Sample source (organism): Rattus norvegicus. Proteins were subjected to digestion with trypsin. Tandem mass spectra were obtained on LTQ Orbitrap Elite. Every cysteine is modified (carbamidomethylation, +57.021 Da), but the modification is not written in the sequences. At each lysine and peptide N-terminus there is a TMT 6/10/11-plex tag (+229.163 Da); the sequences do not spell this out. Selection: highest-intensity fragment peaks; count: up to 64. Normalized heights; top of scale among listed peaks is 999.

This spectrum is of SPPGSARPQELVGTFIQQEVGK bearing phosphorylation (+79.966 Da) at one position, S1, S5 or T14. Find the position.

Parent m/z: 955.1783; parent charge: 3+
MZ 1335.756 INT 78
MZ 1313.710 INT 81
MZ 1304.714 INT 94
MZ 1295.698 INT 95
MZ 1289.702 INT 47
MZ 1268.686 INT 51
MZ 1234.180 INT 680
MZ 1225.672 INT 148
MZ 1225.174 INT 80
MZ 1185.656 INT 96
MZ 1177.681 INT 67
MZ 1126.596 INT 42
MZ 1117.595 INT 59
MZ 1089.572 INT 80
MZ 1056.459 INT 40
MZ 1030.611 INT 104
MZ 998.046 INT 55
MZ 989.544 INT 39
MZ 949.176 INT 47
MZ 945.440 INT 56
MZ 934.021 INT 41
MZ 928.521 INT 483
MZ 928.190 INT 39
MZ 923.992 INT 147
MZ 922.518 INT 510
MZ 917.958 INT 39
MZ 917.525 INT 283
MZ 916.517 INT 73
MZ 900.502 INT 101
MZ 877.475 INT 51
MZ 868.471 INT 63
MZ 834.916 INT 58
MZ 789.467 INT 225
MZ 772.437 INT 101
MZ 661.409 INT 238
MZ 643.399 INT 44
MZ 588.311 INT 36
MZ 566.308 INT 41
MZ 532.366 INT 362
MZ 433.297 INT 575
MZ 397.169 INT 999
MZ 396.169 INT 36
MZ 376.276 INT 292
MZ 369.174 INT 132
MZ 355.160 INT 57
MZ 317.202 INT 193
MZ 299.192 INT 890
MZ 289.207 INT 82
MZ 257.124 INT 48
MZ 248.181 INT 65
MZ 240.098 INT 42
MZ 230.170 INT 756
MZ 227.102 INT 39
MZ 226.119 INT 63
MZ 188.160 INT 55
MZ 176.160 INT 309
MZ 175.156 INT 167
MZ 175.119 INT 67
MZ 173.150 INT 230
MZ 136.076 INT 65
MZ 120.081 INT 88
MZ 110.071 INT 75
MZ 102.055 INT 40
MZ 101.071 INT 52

Ion(s) b1 at 397.169, y20²⁺ at 1185.656 and y21²⁺ at 1234.180: match for S1, no match for S5. Evidence: b1 at 397.169, y20²⁺ at 1185.656 and y21²⁺ at 1234.180. Fits S1. Does not fit T14. S[+79.9663]PPGSARPQELVGTFIQQEVGK, modified at S1.

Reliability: highly likely, 95%
Explained peaks:
101.071  immonium Q
102.055  immonium E
120.081  immonium F
226.119  internal-PQ
230.170  cleaved tag
257.124  internal-QQ
355.160  internal-PQE
369.174  a1
376.276  y1
397.169  b1
433.297  y2
532.366  y3
566.308  internal-PPGSAR
643.399  y4-H2O
661.409  y4
772.437  y5-NH3
789.467  y5
834.916  b14-H2O²⁺
868.471  b15-H3PO4²⁺
900.502  y6-NH3
917.525  y6
922.518  parent-H3PO4³⁺
945.440  b7-NH3
949.176  parent-H2O³⁺
1030.611  y7
1117.595  b19-H3PO4²⁺
1177.681  y8
1185.656  y20²⁺
1225.174  y21-H2O²⁺
1225.672  y21-NH3²⁺
1234.180  y21²⁺
1335.756  y10